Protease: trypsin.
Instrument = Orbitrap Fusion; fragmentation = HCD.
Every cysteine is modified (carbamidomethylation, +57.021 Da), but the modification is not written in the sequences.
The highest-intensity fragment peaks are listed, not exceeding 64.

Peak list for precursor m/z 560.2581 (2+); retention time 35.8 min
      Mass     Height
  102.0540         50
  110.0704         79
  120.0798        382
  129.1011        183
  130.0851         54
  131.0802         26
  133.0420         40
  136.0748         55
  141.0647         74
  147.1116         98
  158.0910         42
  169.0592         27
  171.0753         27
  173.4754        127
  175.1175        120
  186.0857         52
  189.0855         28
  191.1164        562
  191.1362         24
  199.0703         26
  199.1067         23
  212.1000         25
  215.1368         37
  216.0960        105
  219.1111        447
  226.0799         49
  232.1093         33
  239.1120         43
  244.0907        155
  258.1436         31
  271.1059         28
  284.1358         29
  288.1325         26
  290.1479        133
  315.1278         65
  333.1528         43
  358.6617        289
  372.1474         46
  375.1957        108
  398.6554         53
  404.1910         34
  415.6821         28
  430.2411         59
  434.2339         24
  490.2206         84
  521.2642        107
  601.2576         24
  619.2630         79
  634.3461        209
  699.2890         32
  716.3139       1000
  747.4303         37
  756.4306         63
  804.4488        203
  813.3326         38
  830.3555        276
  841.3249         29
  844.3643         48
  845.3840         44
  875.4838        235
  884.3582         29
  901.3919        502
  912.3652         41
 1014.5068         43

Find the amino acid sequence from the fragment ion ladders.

With a charge of 2+, the precursor at m/z 560.2581 amounts to 1118.502 Da as a neutral molecule.

y ladder from the C-terminus, baseline water + proton = 19.018:
y1 175.1175: +156.0997 = R
y3 375.1957: +200.0782 = a gap that could be A + E
y4 490.2206: +115.0249 = D
y5 619.2630: +129.0424 = E
y6 716.3139: +97.0509 = P
y7 830.3555: +114.0416 = N
y8 901.3919: +71.0364 = A
Spacing between the final y ion and MH+: 218.12 = a gap that could be A + F

Here is the b series, read from the N-terminus and starting from a proton (1.007):
b2 219.1111: +218.1038 = a gap that could be A + F
b3 290.1479: +71.0368 = A
b4 404.1910: +114.0431 = N

From these steps alone: [gap 218.1038]ANPED[gap 200.0782]R.

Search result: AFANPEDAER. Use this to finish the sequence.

218.1038 = AF (calculated 218.106)
200.0782 = AE (calculated 200.080)
Total: 1118.499 Da calculated, 1118.502 Da from the precursor.

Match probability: 99%
Identified fragments: 102.0540 -> Imm-E | 120.0798 -> Imm-F | 158.0910 -> y1-NH3 | 175.1175 -> y1 | 186.0857 -> int(AN) | 191.1164 -> a2 | 212.1000 -> int(NP) | 219.1111 -> b2 | 290.1479 -> b3 | 333.1528 -> int(FAN) | 358.6617 -> y6^2 | 375.1957 -> y3 | 404.1910 -> b4 | 415.6821 -> y7^2 | 490.2206 -> y4 | 601.2576 -> y5-H2O | 619.2630 -> y5 | 699.2890 -> y6-NH3 | 716.3139 -> y6 | 813.3326 -> y7-NH3 | 830.3555 -> y7 | 884.3582 -> y8-NH3 | 901.3919 -> y8